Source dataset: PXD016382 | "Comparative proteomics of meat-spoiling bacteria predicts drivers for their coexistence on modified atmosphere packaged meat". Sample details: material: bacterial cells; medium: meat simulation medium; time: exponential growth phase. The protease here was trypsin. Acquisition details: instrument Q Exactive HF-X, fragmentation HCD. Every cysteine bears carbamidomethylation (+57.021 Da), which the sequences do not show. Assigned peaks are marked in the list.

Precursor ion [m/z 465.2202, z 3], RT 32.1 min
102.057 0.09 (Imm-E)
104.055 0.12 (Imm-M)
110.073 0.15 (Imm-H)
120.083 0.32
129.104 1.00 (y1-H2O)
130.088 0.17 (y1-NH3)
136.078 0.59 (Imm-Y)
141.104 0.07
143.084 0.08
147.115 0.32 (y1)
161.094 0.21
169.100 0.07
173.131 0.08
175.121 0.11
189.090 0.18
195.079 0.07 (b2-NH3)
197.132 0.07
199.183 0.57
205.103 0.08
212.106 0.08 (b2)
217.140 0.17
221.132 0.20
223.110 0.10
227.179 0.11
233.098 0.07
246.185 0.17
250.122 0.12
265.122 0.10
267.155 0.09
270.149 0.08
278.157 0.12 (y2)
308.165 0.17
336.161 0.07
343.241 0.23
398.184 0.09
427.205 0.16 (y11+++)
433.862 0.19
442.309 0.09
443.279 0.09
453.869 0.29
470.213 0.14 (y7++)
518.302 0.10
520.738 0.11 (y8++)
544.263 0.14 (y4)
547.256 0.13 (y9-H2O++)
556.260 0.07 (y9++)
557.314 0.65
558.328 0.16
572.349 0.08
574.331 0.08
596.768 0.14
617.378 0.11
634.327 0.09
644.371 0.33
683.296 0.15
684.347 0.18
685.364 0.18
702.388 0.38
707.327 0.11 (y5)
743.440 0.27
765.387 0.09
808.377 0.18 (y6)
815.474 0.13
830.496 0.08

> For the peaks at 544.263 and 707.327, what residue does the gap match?
The interval measures 163.064 and matches tyrosine (Y), residue mass 163.063.

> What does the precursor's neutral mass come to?
First m/z − 1.00728, then × 3: 1392.639 Da.

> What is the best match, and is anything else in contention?
NPAATMTYHEMK
How sure: 0.99